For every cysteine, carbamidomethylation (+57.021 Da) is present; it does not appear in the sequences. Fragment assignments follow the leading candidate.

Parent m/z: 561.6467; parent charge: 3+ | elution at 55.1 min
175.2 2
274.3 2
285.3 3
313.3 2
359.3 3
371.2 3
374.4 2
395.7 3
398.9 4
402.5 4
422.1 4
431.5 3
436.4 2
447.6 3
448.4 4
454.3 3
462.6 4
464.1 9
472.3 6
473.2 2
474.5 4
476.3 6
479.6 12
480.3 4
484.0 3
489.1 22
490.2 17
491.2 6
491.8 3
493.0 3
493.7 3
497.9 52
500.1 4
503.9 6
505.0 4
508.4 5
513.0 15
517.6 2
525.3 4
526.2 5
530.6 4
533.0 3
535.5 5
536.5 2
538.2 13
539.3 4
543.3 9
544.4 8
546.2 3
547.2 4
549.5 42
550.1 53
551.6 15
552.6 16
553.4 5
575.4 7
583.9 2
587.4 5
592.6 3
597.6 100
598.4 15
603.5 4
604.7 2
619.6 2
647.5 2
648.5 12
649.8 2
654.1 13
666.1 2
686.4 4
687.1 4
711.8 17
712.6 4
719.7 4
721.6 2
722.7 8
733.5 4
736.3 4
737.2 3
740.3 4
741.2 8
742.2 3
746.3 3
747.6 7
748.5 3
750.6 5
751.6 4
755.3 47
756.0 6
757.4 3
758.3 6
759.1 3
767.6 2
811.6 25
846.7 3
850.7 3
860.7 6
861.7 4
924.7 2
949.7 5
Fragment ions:
mz,ion
464.1,y8^2+
597.6,y11^2+
654.1,y12^2+
711.8,y13^2+
587.4,b6
757.4,b8
755.3,y14^2+ or b15^2+
Best hit: SSSDLPAVHPPLPPLR
Confidence: firm, 98%
Modified residues: none
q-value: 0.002

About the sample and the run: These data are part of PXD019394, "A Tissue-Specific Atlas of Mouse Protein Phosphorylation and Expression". The sample was taken from Mus musculus. Tissue protein extracts separated by SDS-PAGE (65 µg), gel slices digested in-gel with trypsin; phosphopeptides enriched by SCX fractionation and IMAC; LC-MS/MS on LTQ-Velos-Orbitrap. Sample details: run type: fraction series; material: brain; extract: whole proteome, in-gel tryptic digest; fraction: 4. Proteolytic enzyme: trypsin. Ion dissociation was performed by CID. Fragments were measured at unit resolution, so match them within 0.5 m/z.